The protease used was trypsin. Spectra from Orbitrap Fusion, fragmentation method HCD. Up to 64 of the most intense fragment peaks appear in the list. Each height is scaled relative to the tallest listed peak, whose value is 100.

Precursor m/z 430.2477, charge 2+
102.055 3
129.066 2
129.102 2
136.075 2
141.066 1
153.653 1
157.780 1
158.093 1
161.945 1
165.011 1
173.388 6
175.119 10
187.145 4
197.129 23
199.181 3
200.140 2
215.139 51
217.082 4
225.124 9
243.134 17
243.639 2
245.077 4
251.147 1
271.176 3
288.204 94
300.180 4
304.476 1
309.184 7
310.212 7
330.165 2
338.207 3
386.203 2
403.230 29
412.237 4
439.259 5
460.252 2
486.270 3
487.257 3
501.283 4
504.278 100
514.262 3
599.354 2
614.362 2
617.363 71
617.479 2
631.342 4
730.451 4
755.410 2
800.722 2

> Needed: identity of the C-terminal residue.
R (arginine).

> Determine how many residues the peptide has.
The peptide has 7 residues.

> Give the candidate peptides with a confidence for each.
1. ELITDLR - 0.99

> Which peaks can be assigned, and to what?
102.055: a1+
158.093: y1-NH3+
175.119: y1+
215.139: a2+
217.082: internal TD
225.124: b2-H2O+
243.134: b2+
243.639: y4-H2O++
271.176: y2-NH3+
288.204: y2+
300.180: y5-H2O++
309.184: y5++
330.165: internal ITD
338.207: b3-H2O+
386.203: y3-NH3+
403.230: y3+
439.259: b4-H2O+
486.270: y4-H2O+
504.278: y4+
599.354: y5-H2O+
617.363: y5+
730.451: y6+

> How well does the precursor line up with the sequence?
The expected m/z is 430.2478, making the error -0.3 ppm.

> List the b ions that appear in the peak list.
b2.